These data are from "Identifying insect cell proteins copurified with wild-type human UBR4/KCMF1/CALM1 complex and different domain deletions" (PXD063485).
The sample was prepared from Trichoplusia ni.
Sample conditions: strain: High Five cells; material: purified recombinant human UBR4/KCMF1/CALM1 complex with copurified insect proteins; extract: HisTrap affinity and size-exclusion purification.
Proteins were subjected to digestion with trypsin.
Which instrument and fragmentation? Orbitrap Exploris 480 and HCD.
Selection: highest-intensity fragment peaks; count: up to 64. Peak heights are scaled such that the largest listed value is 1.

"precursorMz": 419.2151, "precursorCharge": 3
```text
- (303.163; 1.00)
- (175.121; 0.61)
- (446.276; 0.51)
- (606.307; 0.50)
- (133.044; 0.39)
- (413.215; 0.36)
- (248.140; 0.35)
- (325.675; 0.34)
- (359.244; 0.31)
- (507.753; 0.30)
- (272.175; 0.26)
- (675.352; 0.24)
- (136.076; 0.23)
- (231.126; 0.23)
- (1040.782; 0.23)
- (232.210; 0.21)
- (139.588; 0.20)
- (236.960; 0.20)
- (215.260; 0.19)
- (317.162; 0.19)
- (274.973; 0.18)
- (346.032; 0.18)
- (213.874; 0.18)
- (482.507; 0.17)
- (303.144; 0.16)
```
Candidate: QLRDHC[+57.0215]SLAR (0.99)
Mods: carbamidomethylation on C6
Molecular formula: C50H86N20O16S
Monoisotopic mass: 1254.6251 Da
Share of listed intensity explained: 50%
Backbone bonds with an ion: 5 of 9
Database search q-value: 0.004
Measured neutral mass: 1254.623 Da
What each peak is: 175.12: y1, 446.28: y4, 606.31: y5, 133.04: imm C(cam), 413.22: parent-H2O^3+, 248.14: b4-H2O^2+, 325.68: b5^2+, 359.24: y3, 507.75: y8^2+, 317.16: b5-NH3^2+